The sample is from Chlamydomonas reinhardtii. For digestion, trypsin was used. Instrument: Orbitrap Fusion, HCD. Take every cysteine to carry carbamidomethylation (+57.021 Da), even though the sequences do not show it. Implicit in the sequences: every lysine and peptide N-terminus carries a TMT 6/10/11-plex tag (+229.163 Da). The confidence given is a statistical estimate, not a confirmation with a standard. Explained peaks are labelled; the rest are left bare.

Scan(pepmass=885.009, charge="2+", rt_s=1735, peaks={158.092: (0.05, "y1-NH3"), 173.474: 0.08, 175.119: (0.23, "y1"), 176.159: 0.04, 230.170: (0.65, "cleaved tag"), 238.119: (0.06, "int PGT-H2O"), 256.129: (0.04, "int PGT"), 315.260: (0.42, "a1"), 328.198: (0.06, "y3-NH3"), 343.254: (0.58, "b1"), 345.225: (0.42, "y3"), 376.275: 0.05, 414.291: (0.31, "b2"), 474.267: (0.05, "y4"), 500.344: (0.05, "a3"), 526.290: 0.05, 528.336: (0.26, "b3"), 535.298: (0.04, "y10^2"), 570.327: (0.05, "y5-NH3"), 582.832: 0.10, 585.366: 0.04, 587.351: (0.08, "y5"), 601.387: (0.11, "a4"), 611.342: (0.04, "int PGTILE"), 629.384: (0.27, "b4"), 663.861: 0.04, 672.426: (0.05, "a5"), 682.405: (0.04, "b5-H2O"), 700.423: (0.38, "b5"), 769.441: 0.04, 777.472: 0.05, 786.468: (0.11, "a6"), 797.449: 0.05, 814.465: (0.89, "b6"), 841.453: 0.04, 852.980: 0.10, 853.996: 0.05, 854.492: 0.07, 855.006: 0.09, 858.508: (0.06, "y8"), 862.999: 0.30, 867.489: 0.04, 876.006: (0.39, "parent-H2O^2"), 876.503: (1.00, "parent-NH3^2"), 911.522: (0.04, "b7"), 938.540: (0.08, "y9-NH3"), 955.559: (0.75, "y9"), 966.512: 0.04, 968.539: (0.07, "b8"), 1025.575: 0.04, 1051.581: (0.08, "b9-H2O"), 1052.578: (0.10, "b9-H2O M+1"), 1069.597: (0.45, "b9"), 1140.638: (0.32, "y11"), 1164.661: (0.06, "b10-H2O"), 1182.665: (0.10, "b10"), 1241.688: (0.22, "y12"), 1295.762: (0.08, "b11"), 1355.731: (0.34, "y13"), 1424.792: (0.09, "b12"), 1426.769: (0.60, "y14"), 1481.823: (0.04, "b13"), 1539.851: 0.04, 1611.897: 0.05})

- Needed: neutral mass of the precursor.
  It is 1768.003 Da, since (m/z − 1.00728) × 2 gives that value.

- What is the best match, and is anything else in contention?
  #1 IANTANPGTILEGIR: 0.99

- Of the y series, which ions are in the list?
  y1, y3, y4, y5, y8, y9, y10, y11, y12, y13 and y14.

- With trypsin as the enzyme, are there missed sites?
  No, none.

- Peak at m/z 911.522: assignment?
  Peak at m/z 911.522, assigned b7: the first 7 residues (IANTANP), charge 1+.

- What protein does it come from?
  Transmembrane 9 superfamily member (CHLRE_12g494350v5, A0A2K3D1S0), residues 70 to 84.